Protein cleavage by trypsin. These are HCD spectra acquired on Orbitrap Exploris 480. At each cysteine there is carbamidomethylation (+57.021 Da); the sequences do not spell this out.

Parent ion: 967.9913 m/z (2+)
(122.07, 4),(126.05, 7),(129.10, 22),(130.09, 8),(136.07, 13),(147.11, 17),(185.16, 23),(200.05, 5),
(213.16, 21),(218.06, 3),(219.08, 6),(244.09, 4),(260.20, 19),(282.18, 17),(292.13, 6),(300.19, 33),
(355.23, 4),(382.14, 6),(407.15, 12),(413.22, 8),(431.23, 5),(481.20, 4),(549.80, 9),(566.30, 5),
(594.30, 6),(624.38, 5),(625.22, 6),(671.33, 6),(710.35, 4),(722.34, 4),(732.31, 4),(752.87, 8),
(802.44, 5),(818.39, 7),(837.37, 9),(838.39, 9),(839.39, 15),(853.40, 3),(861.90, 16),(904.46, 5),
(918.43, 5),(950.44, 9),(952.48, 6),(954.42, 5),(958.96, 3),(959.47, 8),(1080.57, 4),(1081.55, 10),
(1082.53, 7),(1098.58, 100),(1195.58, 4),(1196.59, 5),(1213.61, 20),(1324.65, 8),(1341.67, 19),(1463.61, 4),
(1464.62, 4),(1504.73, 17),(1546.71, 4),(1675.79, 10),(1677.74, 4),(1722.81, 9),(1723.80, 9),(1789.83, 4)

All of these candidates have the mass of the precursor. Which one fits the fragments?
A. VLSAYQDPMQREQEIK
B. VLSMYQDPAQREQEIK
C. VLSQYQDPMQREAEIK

Chosen: B (VLSMYQDPAQREQEIK). Matched ions (b and y): 12 for A, 23 for B and 11 for C.

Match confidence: very high, 99%
Labelled peaks:
  1098.58 y9
  300.19 b3
  185.16 a2
  129.10 y1-H2O
  213.16 b2
  1213.61 y10
  260.20 y2
  1341.67 y11
  147.11 y1
  1504.73 y12
  282.18 b3-H2O
  861.90 y14^2+
  136.07 immonium Y
  407.15 internal-YQD
  1081.55 y9-NH3
  1675.79 b14
  1722.81 y14
  837.37 b7
  838.39 b14^2+
  549.80 y9^2+
  959.47 precursor-NH3^2+
  130.09 y1-NH3
  413.22 b4-H2O
  752.87 y12^2+
  1324.65 y11-NH3
  818.39 y13^2+
  292.13 internal-YQ
  671.33 y11^2+
  219.08 internal-SM
  594.30 b5
  382.14 internal-SMY
  918.43 y15^2+
  802.44 y6
  1196.59 y10-NH3
  566.30 a5
  431.23 b4
  1080.57 y9-H2O
  1195.58 y10-H2O
  244.09 internal-QD
  722.34 b6
  1546.71 b13
  853.40 y14-NH3^2+
  958.96 precursor-H2O^2+